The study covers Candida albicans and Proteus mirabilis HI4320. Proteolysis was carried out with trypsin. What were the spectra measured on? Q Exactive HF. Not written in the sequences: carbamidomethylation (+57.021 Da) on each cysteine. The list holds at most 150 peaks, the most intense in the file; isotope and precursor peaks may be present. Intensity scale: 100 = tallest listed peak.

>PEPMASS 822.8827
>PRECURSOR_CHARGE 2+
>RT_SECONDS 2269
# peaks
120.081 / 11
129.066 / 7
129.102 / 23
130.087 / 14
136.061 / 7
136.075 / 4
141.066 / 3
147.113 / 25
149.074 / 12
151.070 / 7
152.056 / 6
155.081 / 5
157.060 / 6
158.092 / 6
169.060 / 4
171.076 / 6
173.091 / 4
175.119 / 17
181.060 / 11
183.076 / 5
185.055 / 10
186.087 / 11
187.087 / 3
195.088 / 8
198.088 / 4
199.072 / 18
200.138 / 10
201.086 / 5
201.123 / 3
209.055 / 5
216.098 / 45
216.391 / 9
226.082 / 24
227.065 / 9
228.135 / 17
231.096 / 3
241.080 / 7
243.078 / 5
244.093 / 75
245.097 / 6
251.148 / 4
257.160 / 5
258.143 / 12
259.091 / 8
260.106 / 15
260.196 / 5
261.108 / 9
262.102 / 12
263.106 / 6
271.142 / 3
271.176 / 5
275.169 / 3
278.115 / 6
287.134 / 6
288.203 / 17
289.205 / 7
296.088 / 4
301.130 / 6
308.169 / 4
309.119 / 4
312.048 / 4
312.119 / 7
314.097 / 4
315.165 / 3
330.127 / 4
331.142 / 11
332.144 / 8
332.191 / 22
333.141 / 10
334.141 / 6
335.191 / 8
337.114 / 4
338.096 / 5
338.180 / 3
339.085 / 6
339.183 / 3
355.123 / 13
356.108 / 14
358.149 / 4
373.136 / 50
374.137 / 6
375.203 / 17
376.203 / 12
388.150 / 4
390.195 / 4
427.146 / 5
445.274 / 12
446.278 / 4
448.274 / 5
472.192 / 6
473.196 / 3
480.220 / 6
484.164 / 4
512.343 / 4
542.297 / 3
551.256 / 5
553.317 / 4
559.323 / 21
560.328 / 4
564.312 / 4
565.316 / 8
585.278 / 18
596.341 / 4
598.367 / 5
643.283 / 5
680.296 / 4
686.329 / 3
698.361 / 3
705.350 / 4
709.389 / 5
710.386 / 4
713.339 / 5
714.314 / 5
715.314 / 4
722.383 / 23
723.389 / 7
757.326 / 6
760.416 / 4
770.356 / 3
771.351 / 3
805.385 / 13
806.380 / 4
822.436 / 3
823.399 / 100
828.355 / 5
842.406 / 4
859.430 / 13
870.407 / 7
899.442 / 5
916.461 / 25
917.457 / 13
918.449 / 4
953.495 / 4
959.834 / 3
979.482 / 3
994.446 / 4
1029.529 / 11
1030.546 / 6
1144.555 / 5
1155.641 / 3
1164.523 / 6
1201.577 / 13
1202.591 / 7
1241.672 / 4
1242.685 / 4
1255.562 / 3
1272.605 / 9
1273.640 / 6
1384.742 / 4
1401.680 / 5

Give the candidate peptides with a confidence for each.
NEEAGDIGHYNLGQK - 0.99

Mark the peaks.
  129.066 int AG
  129.102 y1-H2O
  130.087 y1-NH3
  136.075 imm(Y)
  147.113 y1
  158.092 int GQ-CO
  173.091 int EA-CO
  183.076 int EA-H2O
  186.087 int GQ
  195.088 int GH
  200.138 int NL-CO
  201.086 int EA
  216.098 a2
  226.082 b2-H2O
  227.065 b2-NH3
  228.135 int NL
  231.096 int EE-CO
  241.080 int EE-H2O
  244.093 b2
  245.097 b2+i
  257.160 y2-H2O
  258.143 y2-NH3
  259.091 int EE
  275.169 y2
  278.115 int YN
  301.130 int HY
  308.169 int IGH
  312.119 int EEA-H2O
  315.165 y3-NH3
  330.127 int EEA
  332.191 y3
  355.123 b3-H2O
  356.108 b3-NH3
  358.149 int GHY
  373.136 b3
  374.137 b3+i
  427.146 b4-NH3
  445.274 y4
  446.278 y4+i
  472.192 int GHYN
  473.196 int GHYN+i
  484.164 b5-NH3
  542.297 y5-NH3
  559.323 y5
  560.328 y5+i
  705.350 y6-NH3
  722.383 y6
  723.389 y6+i
  842.406 y7-NH3
  859.430 y7
  899.442 y8-NH3
  916.461 y8
  917.457 y8+i
  1029.529 y9
  1144.555 y10
  1201.577 y11
  1202.591 y11+i
  1272.605 y12
  1401.680 y13